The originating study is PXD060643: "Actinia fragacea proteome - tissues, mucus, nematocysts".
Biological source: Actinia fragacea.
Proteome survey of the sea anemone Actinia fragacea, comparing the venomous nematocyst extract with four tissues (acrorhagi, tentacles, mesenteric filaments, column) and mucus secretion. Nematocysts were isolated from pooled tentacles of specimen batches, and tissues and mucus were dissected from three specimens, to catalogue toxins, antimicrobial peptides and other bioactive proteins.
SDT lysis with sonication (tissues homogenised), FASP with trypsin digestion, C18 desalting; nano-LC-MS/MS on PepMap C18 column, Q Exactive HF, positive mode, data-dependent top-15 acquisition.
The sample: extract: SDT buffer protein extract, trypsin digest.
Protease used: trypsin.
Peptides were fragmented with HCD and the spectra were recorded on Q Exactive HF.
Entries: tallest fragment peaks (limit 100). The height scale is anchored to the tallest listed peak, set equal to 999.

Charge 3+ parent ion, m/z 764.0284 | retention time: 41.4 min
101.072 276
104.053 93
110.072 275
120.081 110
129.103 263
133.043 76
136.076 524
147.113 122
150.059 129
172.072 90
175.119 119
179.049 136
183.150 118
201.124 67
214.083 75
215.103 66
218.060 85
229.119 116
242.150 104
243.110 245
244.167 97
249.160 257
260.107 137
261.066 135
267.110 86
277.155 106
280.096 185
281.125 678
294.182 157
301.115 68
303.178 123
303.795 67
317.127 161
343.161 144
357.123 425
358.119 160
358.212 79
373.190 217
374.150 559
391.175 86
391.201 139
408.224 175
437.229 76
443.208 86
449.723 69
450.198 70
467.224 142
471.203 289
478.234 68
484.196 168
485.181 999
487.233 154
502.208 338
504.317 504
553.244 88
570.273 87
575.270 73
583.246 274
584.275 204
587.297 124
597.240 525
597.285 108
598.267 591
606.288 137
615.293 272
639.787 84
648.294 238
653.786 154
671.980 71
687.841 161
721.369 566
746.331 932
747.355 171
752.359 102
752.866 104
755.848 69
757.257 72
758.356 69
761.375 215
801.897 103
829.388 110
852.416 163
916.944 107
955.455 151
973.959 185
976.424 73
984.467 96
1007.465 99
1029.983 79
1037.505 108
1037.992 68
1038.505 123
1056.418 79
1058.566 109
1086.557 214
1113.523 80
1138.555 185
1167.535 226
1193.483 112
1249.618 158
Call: YLNNKFDLN[Deamidated]PDGHLSEEQR, 0.95
PTMs: deamidation on N9
Calculated mass: 2289.0662 Da
Explained intensity: 22%
Source protein: Failed axon connections homolog (LOC116292858, A0A6P8HM51)
Protein positions: 132-150
Neutral mass: 2289.063 Da
Labelled peaks: 175.12 y1, 303.18 y2, 648.29 y5, 761.38 y6, 449.72 y7^2, 955.46 y8, 478.23 y8^2, 1167.54 y10, 584.28 y10^2, 755.85 y13^2, 829.39 y14^2, 1007.47 y17^2, 671.98 y17^3, 277.16 b2, 391.20 b3, 575.27 y10-H2O^2, 373.19 b3-H2O, 487.23 b4-H2O, 249.16 a2, 758.36 precursor-NH3^3, 101.07 imm. Q, 110.07 imm. H, 120.08 imm. F, 136.08 imm. Y